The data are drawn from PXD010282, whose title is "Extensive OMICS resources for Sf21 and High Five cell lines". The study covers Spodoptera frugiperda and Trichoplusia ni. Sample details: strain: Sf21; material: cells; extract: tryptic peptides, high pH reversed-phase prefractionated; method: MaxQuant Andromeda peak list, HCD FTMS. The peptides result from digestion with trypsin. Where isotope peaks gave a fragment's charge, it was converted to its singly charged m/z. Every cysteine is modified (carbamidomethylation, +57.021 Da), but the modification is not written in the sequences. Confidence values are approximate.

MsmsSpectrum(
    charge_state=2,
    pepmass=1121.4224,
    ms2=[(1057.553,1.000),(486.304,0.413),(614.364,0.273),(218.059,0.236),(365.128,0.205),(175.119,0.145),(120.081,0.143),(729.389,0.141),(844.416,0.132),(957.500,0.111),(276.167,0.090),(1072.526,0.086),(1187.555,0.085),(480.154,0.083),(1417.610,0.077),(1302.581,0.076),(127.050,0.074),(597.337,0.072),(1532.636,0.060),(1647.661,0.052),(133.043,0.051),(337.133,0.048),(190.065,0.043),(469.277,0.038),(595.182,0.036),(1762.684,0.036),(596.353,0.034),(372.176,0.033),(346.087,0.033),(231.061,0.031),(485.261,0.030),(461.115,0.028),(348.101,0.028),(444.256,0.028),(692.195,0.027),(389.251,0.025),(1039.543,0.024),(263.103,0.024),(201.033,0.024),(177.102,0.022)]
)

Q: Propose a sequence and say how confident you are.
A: CGFDDDDDDDDLDDQPLTR [very high, 99%]

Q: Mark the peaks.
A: y4 (486.304), y5 (614.364), b2 (218.059), b3 (365.128), y1 (175.119), F immonium (120.081), y6 (729.389), y7 (844.416), y8 (957.500), y2 (276.167), y9 (1072.526), y10 (1187.555), b4 (480.154), y12 (1417.610), y11 (1302.581), y5-NH3 (597.337), y13 (1532.636), y14 (1647.661), a1 (133.043), a3 (337.133), a2 (190.065), y4-NH3 (469.277), b5 (595.182), y15 (1762.684), y5-H2O (596.353), int(DDD) (346.087), int(DD) (231.061), int(DDDD) (461.115), b6-H2O (692.195), y3 (389.251), int(FD) (263.103)

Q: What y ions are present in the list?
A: y1, y2, y3, y4, y5, y6, y7, y8, y9, y10, y11, y12, y13, y14 and y15.

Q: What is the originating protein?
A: SFRICE_007081 (SFRICE_007081, A0A2H1VPT0, Spodoptera frugiperda), residues 142 to 160 (shared; other genes: 1).